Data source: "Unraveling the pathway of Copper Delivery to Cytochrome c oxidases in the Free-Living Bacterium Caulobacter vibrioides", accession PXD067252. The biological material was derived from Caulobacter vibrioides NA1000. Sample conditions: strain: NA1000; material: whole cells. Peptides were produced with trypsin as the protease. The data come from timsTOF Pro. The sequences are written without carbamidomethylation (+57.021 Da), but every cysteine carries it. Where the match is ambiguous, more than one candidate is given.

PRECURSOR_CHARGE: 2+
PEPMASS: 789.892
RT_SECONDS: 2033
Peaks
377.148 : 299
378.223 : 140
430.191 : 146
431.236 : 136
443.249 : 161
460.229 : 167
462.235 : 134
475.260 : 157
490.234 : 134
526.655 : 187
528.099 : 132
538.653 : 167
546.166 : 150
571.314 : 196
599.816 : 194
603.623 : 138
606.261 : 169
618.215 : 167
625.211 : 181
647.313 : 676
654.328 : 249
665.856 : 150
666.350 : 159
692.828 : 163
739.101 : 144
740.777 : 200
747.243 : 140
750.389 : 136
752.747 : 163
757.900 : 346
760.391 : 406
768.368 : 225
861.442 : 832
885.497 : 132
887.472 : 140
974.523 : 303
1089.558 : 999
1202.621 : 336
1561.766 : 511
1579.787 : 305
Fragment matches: b3 (377.148), y4 (431.236), int. IDLT (443.249), a4 (462.235), b4 (490.234), y6 (647.313), y12^2+ (665.856), y7 (760.391), y8 (861.442), y9 (974.523), y10 (1089.558), y11 (1202.621)
Interpretation: M(ox)TQIDLTLSENAAR
How sure: more likely than not
Other contenders: M(ox)TQLDLTLSENAAR [less likely]
The I/L forms fit the peaks equally well.
Precursor neutral mass: 1577.769 Da